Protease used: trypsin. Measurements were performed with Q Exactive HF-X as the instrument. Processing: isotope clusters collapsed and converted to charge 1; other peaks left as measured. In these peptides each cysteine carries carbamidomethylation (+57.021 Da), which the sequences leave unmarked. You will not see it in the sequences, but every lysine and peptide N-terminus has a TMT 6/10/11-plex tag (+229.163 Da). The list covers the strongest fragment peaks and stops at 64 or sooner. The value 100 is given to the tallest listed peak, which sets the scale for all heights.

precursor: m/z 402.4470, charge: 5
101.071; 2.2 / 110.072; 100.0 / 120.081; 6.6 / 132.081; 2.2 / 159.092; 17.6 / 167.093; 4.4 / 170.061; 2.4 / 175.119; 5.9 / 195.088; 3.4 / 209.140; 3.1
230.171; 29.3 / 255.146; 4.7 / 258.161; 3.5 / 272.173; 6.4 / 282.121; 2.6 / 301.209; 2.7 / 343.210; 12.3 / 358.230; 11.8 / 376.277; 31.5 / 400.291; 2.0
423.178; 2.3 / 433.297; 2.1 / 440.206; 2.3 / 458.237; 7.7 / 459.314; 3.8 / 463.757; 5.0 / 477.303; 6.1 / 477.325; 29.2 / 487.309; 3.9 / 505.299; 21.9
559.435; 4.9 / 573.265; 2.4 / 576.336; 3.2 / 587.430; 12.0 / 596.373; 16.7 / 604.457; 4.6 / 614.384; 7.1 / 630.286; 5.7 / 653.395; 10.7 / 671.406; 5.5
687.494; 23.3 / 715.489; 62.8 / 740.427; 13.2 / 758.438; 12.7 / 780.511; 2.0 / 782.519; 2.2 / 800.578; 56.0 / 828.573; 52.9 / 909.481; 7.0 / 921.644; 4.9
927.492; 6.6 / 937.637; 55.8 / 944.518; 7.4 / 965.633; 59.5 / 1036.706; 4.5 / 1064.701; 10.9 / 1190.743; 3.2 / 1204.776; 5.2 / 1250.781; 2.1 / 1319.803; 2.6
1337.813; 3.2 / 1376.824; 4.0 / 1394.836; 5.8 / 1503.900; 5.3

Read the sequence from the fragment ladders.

With a charge of 5+, the precursor at m/z 402.4470 amounts to 2007.199 Da as a neutral molecule.

The y ladder begins at 19.018 (water plus a proton) and is read from the C-terminus:
y1 376.277: +357.259 = K(+229.16)
y2 477.325: +101.048 = T
y3 614.384: +137.059 = H
y4 671.406: +57.022 = G
y5 758.438: +87.032 = S
y6 944.518: +186.080 = W
Interval from the last y ion to the full peptide (MH+): 1063.69 = an open gap

b series, read from the N-terminus, starting from a proton (1.007):
b1 587.430: +586.423 = K(+229.16) with the terminal +229.16
b2 715.489: +128.059 = Q
b3 828.573: +113.084 = L/I
b4 965.633: +137.060 = H
b5 1064.701: +99.068 = V
b6 1250.781: +186.080 = W
b7 1337.813: +87.032 = S
b8 1394.836: +57.023 = G
(MH+ - H2O) less the final b ion: 595.36 = an open gap

The matched peptide reads KQIHVWSGHTK and has a calculated mass of 2007.199 Da. Telling L from I takes more than these masses.

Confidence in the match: 99%
Ions assigned:
376.277 → y1
477.325 → y2
614.384 → y3
671.406 → y4
758.438 → y5
944.518 → y6
587.430 → b1
715.489 → b2
828.573 → b3
965.633 → b4
1064.701 → b5
1250.781 → b6
1337.813 → b7
1394.836 → b8
459.314 → y2-H2O
596.373 → y3-H2O
653.395 → y4-H2O
740.427 → y5-H2O
927.492 → y6-NH3
463.757 → y6-H2O 2+
1319.803 → b7-H2O
1376.824 → b8-H2O
559.435 → a1
687.494 → a2
800.578 → a3
937.637 → a4
1036.706 → a5
167.093 → int(GH-CO)
195.088 → int(GH)
282.121 → int(SGH)
101.071 → Imm-Q
110.072 → Imm-H
159.092 → Imm-W
230.171 → whole tag